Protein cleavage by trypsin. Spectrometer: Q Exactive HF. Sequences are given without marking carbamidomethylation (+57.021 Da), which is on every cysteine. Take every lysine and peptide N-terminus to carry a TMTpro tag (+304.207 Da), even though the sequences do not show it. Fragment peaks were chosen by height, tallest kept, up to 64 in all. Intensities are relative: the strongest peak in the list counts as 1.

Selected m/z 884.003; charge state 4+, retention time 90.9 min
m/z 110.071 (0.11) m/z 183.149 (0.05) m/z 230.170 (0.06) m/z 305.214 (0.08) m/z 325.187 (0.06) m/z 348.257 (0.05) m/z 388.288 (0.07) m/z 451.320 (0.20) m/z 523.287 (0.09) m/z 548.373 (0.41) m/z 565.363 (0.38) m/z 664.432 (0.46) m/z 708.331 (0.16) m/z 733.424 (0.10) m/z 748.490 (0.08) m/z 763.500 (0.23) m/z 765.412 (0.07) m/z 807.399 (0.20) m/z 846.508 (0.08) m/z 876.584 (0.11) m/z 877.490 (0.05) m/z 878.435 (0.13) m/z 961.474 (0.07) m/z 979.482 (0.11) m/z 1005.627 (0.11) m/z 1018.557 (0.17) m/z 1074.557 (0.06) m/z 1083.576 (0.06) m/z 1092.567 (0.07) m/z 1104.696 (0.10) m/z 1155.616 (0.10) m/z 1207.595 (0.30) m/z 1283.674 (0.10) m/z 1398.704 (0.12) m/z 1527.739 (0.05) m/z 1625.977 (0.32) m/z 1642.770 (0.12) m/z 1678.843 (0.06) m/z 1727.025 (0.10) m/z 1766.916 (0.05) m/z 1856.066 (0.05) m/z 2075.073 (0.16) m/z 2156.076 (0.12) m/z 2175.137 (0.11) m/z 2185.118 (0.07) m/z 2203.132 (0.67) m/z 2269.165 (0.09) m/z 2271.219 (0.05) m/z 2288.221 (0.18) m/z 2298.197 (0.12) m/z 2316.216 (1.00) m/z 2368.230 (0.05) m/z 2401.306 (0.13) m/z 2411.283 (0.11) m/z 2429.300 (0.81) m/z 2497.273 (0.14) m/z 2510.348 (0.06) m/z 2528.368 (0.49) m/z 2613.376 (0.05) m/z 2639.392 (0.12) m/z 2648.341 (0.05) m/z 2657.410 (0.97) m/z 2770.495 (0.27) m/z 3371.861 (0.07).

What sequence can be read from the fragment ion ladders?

The precursor's neutral mass is 3531.983 Da, given m/z 884.003 and charge 4+.

y-ion ladder, read starting at the C-terminus, from H2O plus a proton (19.018):
y1 451.320: +432.302 = K(+304.21)
y2 565.363: +114.043 = N
y3 664.432: +99.069 = V
y4 763.500: +99.068 = V
y5 876.584: +113.084 = L/I
y6 1005.627: +129.043 = E
y7 1104.696: +99.069 = V
From the end of the y ladder to the whole peptide (MH+): 2428.29 = a gap that this step does not resolve

The b ions, taken from the N-terminus, build up from a proton (1.007):
b2 523.287: +522.280 = a mass that would fit A + M(+15.99), or M + S, after taking off the terminal +304.21
b4 733.424: +210.137 = a mass that would fit L/I + P
b5 846.508: +113.084 = L/I
b7 1018.557: +172.049 = a mass that would fit D + G
b8 1155.616: +137.059 = H
b9 1283.674: +128.058 = Q
b10 1398.704: +115.030 = D
b11 1527.739: +129.035 = E
b12 1642.770: +115.031 = D
b13 2075.073: +432.303 = K(+304.21)
b14 2203.132: +128.059 = Q
b15 2316.216: +113.084 = L/I
b16 2429.300: +113.084 = L/I
b17 2528.368: +99.068 = V
b18 2657.410: +129.042 = E
b19 2770.495: +113.085 = L/I

These singly charged ions give only part of the sequence: [522.280 Da][210.137 Da]L[172.049 Da]HQDEDKQLLVELVVNK. Each L may be isoleucine.

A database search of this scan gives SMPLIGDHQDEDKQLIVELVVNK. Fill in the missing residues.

522.280 = (tmtpro)-SM (calculated 522.280)
210.137 = PL (calculated 210.137)
172.049 = GD (calculated 172.048)
Whole peptide: calculated 3531.979 Da, measured 3531.983.

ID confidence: very high, 99%
Annotated peaks: 451.320 = y1 +K, 565.363 = y2 +N, 664.432 = y3 +V, 763.500 = y4 +V, 876.584 = y5 +L, 1005.627 = y6 +E, 1104.696 = y7 +V, 877.490 = y17+++, 523.287 = b2 +SM, 733.424 = b4 +PL, 846.508 = b5 +I, 1018.557 = b7 +GD, 1155.616 = b8 +H, 1283.674 = b9 +Q, 1398.704 = b10 +D, 1527.739 = b11 +E, 1642.770 = b12 +D, 2075.073 = b13 +K, 2203.132 = b14 +Q, 2316.216 = b15 +L, 2429.300 = b16 +I, 2528.368 = b17 +V, 2657.410 = b18 +E, 2770.495 = b19 +L, 2185.118 = b14-H2O, 2298.197 = b15-H2O, 2411.283 = b16-H2O, 2510.348 = b17-H2O, 2639.392 = b18-H2O, 2175.137 = a14, 2288.221 = a15, 2401.306 = a16, 110.071 = immonium H, 305.214 = tag ion